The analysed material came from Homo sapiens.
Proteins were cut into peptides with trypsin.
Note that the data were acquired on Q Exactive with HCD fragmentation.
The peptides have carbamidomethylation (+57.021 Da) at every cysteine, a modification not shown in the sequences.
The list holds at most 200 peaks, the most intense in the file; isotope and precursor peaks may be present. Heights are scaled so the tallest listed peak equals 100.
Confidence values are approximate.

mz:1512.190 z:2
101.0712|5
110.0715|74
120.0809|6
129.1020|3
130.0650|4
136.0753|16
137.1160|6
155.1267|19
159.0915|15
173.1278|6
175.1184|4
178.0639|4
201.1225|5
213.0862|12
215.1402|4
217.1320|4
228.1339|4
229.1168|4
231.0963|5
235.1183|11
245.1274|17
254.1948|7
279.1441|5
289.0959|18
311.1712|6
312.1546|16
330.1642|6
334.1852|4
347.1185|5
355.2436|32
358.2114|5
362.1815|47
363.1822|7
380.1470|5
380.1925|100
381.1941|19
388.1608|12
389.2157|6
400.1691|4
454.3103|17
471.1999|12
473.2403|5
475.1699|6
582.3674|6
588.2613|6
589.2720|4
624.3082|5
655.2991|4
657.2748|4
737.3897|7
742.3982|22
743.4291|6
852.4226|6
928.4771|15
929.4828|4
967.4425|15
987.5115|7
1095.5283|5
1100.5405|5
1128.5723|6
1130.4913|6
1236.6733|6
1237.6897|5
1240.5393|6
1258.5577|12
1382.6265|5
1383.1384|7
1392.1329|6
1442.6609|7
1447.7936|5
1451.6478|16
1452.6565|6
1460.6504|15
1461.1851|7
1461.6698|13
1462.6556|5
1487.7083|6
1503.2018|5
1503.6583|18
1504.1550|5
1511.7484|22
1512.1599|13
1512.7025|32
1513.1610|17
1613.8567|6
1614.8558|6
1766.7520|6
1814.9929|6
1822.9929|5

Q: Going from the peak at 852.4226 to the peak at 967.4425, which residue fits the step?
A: The difference is 115.0199, which corresponds to aspartate (D), residue mass 115.0269.

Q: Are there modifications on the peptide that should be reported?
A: Yes, record a heavy SILAC label on K24.

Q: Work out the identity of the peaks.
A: 101.07 imm Q; 110.07 imm H; 120.08 imm F; 136.08 imm Y; 137.12 y1-18; 155.13 y1; 159.09 imm W; 173.13 int SL-28; 201.12 int SL; 213.09 int TE-18; 215.14 a2; 217.13 int PF-28; 228.13 int QV; 229.12 int ID; 231.10 int TE; 235.12 int HP; 245.13 int PF; 254.19 y2; 289.10 int CQ; 312.15 int ESL-18; 330.16 int ESL; 347.12 int WC; 355.24 y3; 358.21 int PFI; 362.18 b3-18; 363.18 b3-18 13C; 380.15 int YDT; 380.19 b3; 381.19 b3 13C; 388.16 int CQV; 454.31 y4; 473.24 int PFID; 582.37 y5; 588.26 int LWCQ; 624.31 b5; 737.39 b6; 742.40 y6; 852.42 b7; 928.48 y7; 929.48 y7 13C; 967.44 b8; 1258.56 b10; 1382.63 y22-17^2; 1383.14 y22-17^2 13C; 1487.71 y12; 1503.20 prec-18^2; 1766.75 b14

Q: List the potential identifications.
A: EIHPFIDDYQYDTEESLWCQVTVK(+8)
Chance of being right: 99%
Lower-ranked matches: none